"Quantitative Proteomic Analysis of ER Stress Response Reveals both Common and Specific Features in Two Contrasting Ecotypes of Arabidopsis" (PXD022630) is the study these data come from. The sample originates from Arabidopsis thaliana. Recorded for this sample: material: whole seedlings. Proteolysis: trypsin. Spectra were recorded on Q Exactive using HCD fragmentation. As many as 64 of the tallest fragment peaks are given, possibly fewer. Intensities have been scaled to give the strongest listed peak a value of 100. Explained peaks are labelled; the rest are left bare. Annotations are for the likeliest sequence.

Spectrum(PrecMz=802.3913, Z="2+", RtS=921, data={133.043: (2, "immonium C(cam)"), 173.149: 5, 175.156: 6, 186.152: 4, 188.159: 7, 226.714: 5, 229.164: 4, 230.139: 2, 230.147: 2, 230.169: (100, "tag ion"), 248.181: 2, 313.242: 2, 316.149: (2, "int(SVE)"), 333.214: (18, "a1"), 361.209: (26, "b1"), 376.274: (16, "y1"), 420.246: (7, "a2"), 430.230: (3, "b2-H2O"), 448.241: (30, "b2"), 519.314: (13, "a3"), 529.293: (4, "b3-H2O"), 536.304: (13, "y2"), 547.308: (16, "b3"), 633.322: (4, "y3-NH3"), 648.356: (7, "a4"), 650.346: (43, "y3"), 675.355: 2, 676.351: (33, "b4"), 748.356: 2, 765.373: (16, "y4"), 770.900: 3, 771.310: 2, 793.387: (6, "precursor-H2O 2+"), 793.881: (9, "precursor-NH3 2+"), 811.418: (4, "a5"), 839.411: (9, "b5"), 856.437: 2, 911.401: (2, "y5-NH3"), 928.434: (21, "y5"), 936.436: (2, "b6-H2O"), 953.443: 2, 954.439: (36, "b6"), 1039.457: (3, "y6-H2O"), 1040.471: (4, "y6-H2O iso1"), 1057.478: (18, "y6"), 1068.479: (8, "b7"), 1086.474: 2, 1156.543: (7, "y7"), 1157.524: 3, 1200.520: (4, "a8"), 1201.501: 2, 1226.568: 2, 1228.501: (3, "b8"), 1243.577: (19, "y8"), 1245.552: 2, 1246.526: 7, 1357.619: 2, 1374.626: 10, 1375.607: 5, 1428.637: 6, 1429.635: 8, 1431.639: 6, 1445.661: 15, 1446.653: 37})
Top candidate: (tmt)-MSVEYDNC(cam)K(tmt)
ID confidence: near certain
Modifications: a TMT 6/10/11-plex tag on the N-terminus, carbamidomethylation on C8 and a TMT 6/10/11-plex tag on K9
Formula: C62[13C]8H112N14[15N]2O22S2
Precursor error: -6.7 ppm
Share of listed intensity explained: 76%
Cleavages seen: 8 of 8
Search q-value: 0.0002
Residues the ladder does not order: none